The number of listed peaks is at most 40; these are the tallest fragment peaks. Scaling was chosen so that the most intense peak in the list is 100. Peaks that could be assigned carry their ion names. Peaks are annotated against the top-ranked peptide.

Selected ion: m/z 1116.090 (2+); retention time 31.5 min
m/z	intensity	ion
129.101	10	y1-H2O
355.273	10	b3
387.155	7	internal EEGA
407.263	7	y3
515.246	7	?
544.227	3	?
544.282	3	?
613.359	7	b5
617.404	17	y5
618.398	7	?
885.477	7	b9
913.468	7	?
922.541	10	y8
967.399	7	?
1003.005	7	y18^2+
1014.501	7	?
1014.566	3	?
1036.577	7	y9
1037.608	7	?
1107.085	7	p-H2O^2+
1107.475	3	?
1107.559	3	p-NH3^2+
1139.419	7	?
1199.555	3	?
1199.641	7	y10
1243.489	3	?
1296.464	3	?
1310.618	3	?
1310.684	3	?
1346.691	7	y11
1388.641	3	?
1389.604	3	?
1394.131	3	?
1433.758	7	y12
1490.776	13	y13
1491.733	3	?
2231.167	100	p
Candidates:
1. ILKEEGAGSFYNGFTPILFK | very high
Mods: none
Calculated monoisotopic mass: 2230.1674 Da
Cleavages seen: 11 of 19
Measured neutral mass: 2230.165 Da

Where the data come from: Experimental condition: organism: Schwanniomyces etchellsii; strain: CECT 11406; material: yeast cells. The sample was digested using trypsin. Instrument | TripleTOF 6600+.